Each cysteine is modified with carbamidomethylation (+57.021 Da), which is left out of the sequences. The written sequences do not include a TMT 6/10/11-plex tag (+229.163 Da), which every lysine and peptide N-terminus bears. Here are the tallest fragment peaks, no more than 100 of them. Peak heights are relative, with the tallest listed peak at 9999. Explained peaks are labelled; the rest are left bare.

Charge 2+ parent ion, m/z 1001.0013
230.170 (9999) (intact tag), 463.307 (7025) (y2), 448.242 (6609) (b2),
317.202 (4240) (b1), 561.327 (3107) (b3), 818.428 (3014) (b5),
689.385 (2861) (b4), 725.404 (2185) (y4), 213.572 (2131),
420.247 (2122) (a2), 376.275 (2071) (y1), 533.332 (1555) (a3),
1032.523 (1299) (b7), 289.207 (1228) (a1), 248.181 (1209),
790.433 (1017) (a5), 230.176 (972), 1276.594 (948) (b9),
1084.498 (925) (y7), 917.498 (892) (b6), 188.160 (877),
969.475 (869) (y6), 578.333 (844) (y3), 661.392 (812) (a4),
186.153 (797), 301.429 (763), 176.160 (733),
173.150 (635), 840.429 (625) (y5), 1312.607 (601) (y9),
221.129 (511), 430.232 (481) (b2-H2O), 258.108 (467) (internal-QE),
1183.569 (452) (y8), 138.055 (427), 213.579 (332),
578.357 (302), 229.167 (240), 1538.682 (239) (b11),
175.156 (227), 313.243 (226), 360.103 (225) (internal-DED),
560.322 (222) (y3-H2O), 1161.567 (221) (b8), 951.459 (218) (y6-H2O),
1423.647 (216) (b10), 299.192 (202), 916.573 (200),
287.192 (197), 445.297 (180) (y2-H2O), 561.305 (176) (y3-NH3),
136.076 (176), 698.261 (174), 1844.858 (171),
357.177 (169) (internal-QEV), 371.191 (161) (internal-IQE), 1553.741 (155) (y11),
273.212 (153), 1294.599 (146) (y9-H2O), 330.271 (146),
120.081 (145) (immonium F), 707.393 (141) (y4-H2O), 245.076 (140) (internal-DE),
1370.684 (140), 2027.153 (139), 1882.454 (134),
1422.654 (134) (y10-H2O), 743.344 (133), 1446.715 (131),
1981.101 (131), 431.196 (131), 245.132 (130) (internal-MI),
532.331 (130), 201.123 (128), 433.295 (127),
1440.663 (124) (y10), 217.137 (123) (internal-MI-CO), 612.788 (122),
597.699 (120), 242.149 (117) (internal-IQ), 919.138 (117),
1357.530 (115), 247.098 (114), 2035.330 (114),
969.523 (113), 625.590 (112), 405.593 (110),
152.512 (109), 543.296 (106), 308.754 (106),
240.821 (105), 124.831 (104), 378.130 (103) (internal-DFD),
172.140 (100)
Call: SMIQEVDEDFDSK [confident]
Mods: only the fixed ones; Elemental formula: C80[13C]8H139N17[15N]2O31S; Cleavages seen: 12 of 12; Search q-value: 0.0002; Protein match: EF-hand domain-containing protein D2 (Efhd2, Q9D8Y0); Measured neutral mass: 1999.988 Da; Order not fixed by the main ion series: none

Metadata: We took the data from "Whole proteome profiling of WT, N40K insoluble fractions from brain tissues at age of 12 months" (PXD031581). The sample derives from Mus musculus. Recorded for this sample: run type: fraction series; material: hippocampus; time: 12 months of age; extract: RIPA-insoluble fraction (8 M urea, 2% SDS); tmt mix: wild type and N40K transgenic; fraction: 28. Proteolytic enzyme: trypsin. MS instrument: Q Exactive HF | fragmentation: HCD.